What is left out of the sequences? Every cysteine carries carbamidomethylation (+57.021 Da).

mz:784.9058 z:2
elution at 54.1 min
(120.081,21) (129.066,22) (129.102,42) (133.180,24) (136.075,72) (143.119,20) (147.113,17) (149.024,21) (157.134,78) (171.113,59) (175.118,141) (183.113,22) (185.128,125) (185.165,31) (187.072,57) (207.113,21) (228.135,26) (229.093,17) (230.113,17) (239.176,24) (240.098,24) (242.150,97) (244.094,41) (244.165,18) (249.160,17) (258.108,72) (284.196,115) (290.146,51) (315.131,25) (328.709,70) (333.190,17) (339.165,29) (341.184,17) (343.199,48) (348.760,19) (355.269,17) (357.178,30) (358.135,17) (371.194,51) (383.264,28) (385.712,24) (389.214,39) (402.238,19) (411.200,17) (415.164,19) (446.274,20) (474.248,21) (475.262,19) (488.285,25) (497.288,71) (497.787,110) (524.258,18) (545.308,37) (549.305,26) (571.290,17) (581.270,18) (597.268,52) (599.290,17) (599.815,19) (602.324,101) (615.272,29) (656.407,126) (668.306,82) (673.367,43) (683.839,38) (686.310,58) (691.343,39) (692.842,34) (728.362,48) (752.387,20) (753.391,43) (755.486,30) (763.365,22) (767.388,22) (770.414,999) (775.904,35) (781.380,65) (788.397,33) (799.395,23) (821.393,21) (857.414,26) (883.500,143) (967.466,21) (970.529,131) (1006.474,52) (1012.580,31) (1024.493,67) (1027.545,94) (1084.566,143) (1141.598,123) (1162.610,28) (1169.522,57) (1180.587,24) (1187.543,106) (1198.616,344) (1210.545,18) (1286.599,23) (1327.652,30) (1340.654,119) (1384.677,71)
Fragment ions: y1 = 175.118, y2 = 290.146, y3 = 389.214, y4 = 488.285, y5 = 545.308, y6 = 602.324, y7 = 673.367, y8 = 770.414, y9 = 883.500, y10 = 970.529, y11 = 1027.545, y12 = 1084.566, y13 = 1141.598, y14 = 1198.616, y14++ = 599.815, y15 = 1327.652, y16 = 1384.677, y16++ = 692.842, y17++ = 728.362, b2 = 185.128, b3 = 242.150, b4 = 371.194, b8 = 599.290, b9 = 686.310, b10 = 799.395, b12 = 967.466, b13 = 1024.493, b15 = 1180.587, y8-NH3 = 753.391, y16-H2O++ = 683.839, b8-H2O = 581.270, b9-H2O = 668.306, b10-H2O = 781.380, a2 = 157.134, a4 = 343.199, precursor-H2O++ = 775.904, internal AG = 129.066, internal GE = 187.072, internal GGGG = 229.093, internal AGE-H2O = 240.098, internal GEG = 244.094, internal AGE = 258.108, internal AGEG = 315.131
Best candidate: LAGEGGGGSLPAGGVVDR [99%]
Monoisotopic mass: 1567.7954 Da
Intensity explained: 65%
Backbone bonds with an ion: 17 of 17
Source protein: Uncharacterized protein (AXG93_1335s1110, A0A176W683)
Species: Marchantia polymorpha
Observed mass: 1567.797 Da

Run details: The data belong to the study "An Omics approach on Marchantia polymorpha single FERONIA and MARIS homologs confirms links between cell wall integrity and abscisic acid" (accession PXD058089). The material is from Marchantia polymorpha. Recorded for this sample: run type: fraction series; material: thallus with rhizoids; pooled conditions: Tak-1, Tak-2, Mpfer-1, Mpmri-1; extract: strong cation exchange fractionation; fraction: SCX fraction 5. The peptides result from digestion with trypsin. Spectra were acquired by HCD fragmentation; the instrument was Q Exactive Plus.